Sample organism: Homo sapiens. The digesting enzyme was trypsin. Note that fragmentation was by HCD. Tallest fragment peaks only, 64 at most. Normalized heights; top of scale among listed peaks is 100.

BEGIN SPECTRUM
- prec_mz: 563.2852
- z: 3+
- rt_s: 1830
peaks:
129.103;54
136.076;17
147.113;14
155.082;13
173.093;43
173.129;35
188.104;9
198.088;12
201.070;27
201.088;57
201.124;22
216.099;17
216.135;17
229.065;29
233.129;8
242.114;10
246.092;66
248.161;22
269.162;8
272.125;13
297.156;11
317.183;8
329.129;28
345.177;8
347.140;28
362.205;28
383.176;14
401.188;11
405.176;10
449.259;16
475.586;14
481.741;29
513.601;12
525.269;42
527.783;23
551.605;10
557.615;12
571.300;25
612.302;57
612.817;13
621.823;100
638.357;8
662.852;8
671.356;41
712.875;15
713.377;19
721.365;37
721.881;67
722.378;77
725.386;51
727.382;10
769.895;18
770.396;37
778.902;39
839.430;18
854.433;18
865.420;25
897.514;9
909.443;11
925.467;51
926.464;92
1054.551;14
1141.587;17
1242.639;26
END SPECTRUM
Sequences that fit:
1. MNTVTSKSNLSYNTK (secure, 99%)
Modified residues: none
Elemental formula: C70H118N20O26S
Precursor error: +5.4 ppm
Protein match: V-type proton ATPase subunit C 2 (ATP6V1C2, Q8NEY4)
Protein's organism: Homo sapiens
Observed mass: 1686.834 Da
Stretches of unproven order: none
Peak labels:
- 129.103: y(1)-H2O
- 136.076: Imm-Y
- 147.113: y(1)
- 173.093: y(3)-NH3^2
- 173.129: internal-TV-CO
- 188.104: internal-NT-CO
- 198.088: internal-NT-H2O
- 201.124: internal-TV
- 216.099: internal-NT
- 216.135: internal-SK
- 229.065: b(2)-NH3
- 246.092: b(2)
- 248.161: y(2)
- 317.183: internal-TSK
- 329.129: b(3)-H2O
- 345.177: y(3)-NH3
- 347.140: b(3)
- 362.205: y(3)
- 525.269: y(4)
- 527.783: y(9)^2
- 557.615: prec-NH3^3
- 571.300: y(10)^2
- 612.302: y(5)
- 612.817: y(11)-H2O^2
- 621.823: y(11)^2
- 671.356: y(12)^2
- 712.875: y(13)-H2O^2
- 713.377: y(13)-H2O^2 M+1
- 721.881: y(13)^2
- 722.378: y(13)^2 M+1
- 725.386: y(6)
- 769.895: y(14)-H2O^2
- 770.396: y(14)-NH3^2
- 778.902: y(14)^2
- 839.430: y(7)
- 909.443: y(8)-NH3
- 926.464: y(8)
- 1054.551: y(9)
- 1141.587: y(10)
- 1242.639: y(11)